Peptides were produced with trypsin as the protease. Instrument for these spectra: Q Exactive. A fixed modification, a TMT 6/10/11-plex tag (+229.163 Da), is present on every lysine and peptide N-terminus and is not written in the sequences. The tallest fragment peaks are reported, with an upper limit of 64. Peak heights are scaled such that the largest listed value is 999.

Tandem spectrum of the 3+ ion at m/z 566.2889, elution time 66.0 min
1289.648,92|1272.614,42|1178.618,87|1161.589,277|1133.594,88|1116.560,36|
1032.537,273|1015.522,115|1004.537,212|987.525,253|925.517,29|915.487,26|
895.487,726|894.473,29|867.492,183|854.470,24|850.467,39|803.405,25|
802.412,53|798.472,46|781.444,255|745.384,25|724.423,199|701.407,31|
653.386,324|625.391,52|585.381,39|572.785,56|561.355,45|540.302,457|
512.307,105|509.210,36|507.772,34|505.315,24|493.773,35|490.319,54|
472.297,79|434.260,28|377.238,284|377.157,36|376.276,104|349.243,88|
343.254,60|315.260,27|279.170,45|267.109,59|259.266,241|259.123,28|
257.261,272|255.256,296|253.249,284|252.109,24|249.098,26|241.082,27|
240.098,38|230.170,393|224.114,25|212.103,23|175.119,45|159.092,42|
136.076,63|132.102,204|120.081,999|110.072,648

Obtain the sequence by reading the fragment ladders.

The 3+ precursor ion, m/z 566.2889, has neutral mass 1695.845 Da.

b series | from N-terminus | start H+ (1.007):
b1 377.238: +376.231 = F with the terminal +229.16
b2 540.302: +163.064 = Y
b3 653.386: +113.084 = L/I
b4 724.423: +71.037 = A
b5 781.444: +57.021 = G
b6 895.487: +114.043 = N
b7 1032.537: +137.050 = H
b8 1161.589: +129.052 = E
b9 1289.648: +128.059 = Q
The gap from the last b ion to the whole peptide (MH+, less water) is 389.19, which corresponds to a stretch of undetermined residues

Together the steps give FYLAGNHEQ[gap 389.19], with each open stretch written as its mass. I and L are not distinguished.

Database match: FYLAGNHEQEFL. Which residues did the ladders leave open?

EFL weighs 389.195, for the gap of 389.19.
Total: 1695.846 Da calculated, 1695.845 Da from the precursor.

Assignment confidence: confident, 99%
Peak labels: 110.072 is immonium H | 120.081 is immonium F | 132.102 is y1 | 136.076 is immonium Y | 224.114 is internal NH-CO | 230.170 is whole tag | 249.098 is internal HE-H2O | 252.109 is internal NH | 267.109 is internal HE | 279.170 is y2 | 349.243 is a1 | 377.238 is b1 | 507.772 is b7-H2O(2+) | 509.210 is internal NHEQ | 512.307 is a2 | 540.302 is b2 | 572.785 is b8-NH3(2+) | 625.391 is a3 | 653.386 is b3 | 724.423 is b4 | 781.444 is b5 | 867.492 is a6 | 895.487 is b6 | 1015.522 is b7-NH3 | 1032.537 is b7 | 1133.594 is a8 | 1161.589 is b8 | 1272.614 is b9-NH3 | 1289.648 is b9